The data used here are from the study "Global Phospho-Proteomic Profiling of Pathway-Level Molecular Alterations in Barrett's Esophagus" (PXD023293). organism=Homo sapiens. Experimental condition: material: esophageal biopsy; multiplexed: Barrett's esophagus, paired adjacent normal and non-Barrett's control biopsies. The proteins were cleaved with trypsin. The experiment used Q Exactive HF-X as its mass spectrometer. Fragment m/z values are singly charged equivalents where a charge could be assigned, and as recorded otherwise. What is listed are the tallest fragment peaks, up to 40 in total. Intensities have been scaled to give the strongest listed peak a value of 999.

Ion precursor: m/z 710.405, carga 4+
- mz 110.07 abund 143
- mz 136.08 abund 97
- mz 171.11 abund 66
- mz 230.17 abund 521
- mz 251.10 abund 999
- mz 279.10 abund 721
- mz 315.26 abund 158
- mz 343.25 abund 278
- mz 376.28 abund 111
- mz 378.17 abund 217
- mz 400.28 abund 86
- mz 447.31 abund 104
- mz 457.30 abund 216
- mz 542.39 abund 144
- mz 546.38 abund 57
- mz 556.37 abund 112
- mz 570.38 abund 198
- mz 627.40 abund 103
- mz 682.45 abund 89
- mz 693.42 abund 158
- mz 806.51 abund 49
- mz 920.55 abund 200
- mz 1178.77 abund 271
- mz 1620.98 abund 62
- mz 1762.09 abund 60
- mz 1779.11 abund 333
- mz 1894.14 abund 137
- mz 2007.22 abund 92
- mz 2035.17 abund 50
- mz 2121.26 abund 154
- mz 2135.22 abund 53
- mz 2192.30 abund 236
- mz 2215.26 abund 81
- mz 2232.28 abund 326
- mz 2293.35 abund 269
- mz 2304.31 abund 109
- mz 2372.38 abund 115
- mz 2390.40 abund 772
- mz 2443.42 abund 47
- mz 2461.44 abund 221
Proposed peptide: DYVAPTANLDQK(tmt)DK(tmt)QFVAK(tmt) (confidence 99%)
Elemental formula: C120[13C]12H211N28[15N]3O37 | Calculated monoisotopic mass: 2837.5896 Da | Bonds covered: 13 of 18 | Taxon: Homo sapiens | Residues the ladder does not order: D1-Y2, Q11-D13, K14-F16
Assigned peaks: y(1) 376.28, y(2) 447.31, y(3) 546.38, y(6) 1178.77, y(9) 1779.11, y(10) 1894.14, y(11) 2007.22, y(12) 2121.26, y(13) 2192.30, y(14) 2293.35, y(15) 2390.40, y(16) 2461.44, b(2) 279.10, b(3) 378.17, y(9)-NH3 1762.09, y(15)-H2O 2372.38, y(16)-H2O 2443.42, a(2) 251.10, internal VA 171.11, immonium Y 136.08, cleaved tag 230.17